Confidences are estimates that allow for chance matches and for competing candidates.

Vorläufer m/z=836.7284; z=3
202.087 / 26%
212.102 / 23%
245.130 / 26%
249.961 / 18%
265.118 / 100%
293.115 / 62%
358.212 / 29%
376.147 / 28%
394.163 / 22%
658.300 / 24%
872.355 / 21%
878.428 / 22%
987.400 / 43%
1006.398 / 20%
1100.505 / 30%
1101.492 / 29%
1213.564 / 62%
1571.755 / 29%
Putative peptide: YETMGLENPFILIDTNHDNSGK, uncertain, 60%
Fragment assignments:
1100.505	y10
293.115	b2
394.163	b3
376.147	b3-H2O
265.118	a2
212.102	int(NP)
245.130	int(PF)
358.212	int(PFI)

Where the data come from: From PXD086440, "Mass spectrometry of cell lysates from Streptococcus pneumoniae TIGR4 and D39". The study covers Streptococcus pneumoniae TIGR4 and Streptococcus pneumoniae D39. Recorded for this sample: strain: TIGR4; genotype: wild type; material: cell lysate; extract: size-exclusion fractions 4-5, >10 kDa, SDS-PAGE band. The peptides result from digestion with trypsin. The instrument was Q Exactive HF.